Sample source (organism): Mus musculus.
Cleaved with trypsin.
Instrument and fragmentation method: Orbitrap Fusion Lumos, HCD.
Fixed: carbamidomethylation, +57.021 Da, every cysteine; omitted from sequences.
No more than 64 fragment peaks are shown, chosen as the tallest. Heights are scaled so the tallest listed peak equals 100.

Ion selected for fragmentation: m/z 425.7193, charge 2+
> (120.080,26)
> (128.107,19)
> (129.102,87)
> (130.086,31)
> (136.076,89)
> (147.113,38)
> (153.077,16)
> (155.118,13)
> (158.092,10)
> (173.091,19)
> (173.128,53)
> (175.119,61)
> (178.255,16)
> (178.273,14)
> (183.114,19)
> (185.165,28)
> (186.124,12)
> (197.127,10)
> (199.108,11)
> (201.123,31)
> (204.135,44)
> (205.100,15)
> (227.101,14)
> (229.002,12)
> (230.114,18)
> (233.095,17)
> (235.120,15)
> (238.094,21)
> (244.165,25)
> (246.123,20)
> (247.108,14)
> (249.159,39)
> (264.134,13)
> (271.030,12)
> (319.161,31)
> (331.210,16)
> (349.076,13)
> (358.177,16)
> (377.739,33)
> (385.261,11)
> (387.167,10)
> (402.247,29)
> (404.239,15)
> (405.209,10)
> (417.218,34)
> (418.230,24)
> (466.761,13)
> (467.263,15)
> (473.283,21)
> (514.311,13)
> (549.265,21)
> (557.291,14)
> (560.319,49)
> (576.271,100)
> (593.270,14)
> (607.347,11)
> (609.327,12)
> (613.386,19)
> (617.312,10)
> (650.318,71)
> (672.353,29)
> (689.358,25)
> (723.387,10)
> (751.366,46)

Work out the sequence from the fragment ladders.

Precursor m/z 425.7193, charge 2+, neutral mass 849.424 Da.

Starting from water plus a proton (19.018), the y series reads from the C-terminus:
y1 147.113: +128.095 = K
y2 204.135: +57.022 = G
y3 319.161: +115.026 = D
y4 418.230: +99.069 = V
y5 549.265: +131.035 = M
y6 650.318: +101.053 = T
y7 751.366: +101.048 = T
Delta (MH+ - last y): 99.07 = V

The peptide that matches is VTTMVDGK, with a calculated mass of 849.427 Da.

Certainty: 99%
Peak assignments: 129.10 y1-H2O, 130.09 y1-NH3, 147.11 y1, 173.13 a2, 183.11 b2-H2O, 186.12 y2-H2O, 201.12 b2, 204.14 y2, 319.16 y3, 418.23 y4, 549.27 y5, 650.32 y6, 751.37 y7